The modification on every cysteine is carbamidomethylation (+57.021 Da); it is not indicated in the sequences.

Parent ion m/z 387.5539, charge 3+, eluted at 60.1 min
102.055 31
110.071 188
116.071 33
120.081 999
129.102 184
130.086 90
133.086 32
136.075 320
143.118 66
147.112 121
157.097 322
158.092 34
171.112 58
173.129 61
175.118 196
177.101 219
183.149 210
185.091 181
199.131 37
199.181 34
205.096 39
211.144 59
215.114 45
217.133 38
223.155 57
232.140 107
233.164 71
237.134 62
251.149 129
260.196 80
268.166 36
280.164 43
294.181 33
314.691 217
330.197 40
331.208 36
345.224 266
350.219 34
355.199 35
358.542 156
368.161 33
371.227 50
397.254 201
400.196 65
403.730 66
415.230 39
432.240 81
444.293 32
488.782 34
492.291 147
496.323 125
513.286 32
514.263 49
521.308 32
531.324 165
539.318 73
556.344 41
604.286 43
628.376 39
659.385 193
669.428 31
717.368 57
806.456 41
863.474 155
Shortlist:
1) SPLGFYVHLK [almost certain, 99%]
Mods: none; Chemical formula: C57H85N13O13; Calculated mass: 1159.6390 Da; Bonds covered: 9 of 9; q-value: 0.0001; Source protein: RNA-binding protein 12B (RBM12B, Q8IXT5); Position in protein: 280-289; Protein's organism: Homo sapiens; Stretches of unproven order: none
Identified fragments: 147.112: y1; 260.196: y2; 397.254: y3; 199.131: y3^2; 496.323: y4; 659.385: y5; 330.197: y5^2; 806.456: y6; 403.730: y6^2; 863.474: y7; 432.240: y7^2; 488.782: y8^2; 358.542: y9^3; 185.091: b2; 355.199: b4; 129.102: y1-H2O; 130.086: y1-NH3; 280.164: b3-H2O; 157.097: a2; 143.118: internal LG-CO; 171.112: internal LG; 177.101: internal GF-CO; 183.149: internal PL-CO; 205.096: internal GF; 211.144: internal PL; 223.155: internal HL-CO; 237.134: internal VH; 251.149: internal HL; 268.166: internal PLG; 350.219: internal VHL; 368.161: internal GFY; 400.196: internal YVH; 415.230: internal PLGF; 110.071: imm H; 120.081: imm F; 136.075: imm Y

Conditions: Organism(s): Homo sapiens. Sample conditions: material: cells; treatment: bait: FLAG-S-USP46; extract: tandem affinity purification (anti-FLAG then S-protein). The protein sample was treated with trypsin for digestion. Which instrument and fragmentation? Q Exactive and HCD.